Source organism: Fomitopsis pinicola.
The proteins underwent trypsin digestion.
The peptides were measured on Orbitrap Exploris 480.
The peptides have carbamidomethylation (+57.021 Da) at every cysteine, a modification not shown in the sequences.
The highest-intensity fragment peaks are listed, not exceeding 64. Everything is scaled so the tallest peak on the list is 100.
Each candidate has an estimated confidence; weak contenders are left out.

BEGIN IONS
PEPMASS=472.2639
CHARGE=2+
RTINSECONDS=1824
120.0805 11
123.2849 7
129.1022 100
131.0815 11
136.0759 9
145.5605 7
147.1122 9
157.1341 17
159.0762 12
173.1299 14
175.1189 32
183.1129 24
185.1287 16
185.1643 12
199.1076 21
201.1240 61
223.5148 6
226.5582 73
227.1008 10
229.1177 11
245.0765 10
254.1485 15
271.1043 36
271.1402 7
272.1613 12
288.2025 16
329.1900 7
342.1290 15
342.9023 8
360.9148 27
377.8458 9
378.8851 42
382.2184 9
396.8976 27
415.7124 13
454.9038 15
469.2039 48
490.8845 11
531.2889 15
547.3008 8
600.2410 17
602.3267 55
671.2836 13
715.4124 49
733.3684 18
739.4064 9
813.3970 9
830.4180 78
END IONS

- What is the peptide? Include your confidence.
  1) EVIANELR - 0.98

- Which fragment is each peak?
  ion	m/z
y1	175.1189
a2	201.1240
b2	229.1177
y2	288.2025
y4	531.2889
y5	602.3267
y6	715.4124
Probably co-isolated: ASLAMPTHD (2+, m/z 471.72): b2 159.0762, y2 271.1043, b3 272.1613, y4 469.2039, y5 600.2410, y6 671.2836